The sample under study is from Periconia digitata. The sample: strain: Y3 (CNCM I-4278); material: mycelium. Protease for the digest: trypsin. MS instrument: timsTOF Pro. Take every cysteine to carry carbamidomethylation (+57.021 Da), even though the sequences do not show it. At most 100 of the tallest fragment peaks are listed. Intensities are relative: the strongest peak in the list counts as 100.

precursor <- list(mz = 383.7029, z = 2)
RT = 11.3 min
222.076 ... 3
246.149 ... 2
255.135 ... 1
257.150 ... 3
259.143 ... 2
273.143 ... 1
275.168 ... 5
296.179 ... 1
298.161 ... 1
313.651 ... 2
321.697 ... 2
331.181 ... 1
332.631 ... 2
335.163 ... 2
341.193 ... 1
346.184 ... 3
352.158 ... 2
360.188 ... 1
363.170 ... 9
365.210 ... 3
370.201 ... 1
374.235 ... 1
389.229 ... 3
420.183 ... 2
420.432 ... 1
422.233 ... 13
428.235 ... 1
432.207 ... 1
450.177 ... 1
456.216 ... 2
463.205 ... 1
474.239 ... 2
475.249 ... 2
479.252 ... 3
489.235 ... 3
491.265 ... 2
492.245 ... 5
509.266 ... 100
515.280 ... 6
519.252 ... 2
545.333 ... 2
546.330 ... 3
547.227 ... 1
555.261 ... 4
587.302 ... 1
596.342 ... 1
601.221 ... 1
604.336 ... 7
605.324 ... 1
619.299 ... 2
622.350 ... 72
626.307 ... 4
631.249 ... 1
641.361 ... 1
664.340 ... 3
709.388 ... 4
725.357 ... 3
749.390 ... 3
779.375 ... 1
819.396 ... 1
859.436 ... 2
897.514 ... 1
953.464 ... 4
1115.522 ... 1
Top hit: GSLSFQK
Probability: 0.95
PTMs: none; Calculated mass: 765.4021 Da; Precursor mass error: -14.1 ppm; Share of listed intensity explained: 66%; Bonds covered: 5 of 6; Protein's organism: Periconia digitata; Precursor neutral mass: 765.391 Da
Peak identities: 509.266 y4+, 622.350 y5+, 422.233 y3+, 604.336 y5-H2O+, 275.168 y2+, 492.245 b5+, 709.388 y6+, 346.184 y6-H2O++, 491.265 y4-H2O+, 474.239 b5-H2O+, 255.135 y4++, 605.324 y5-NH3+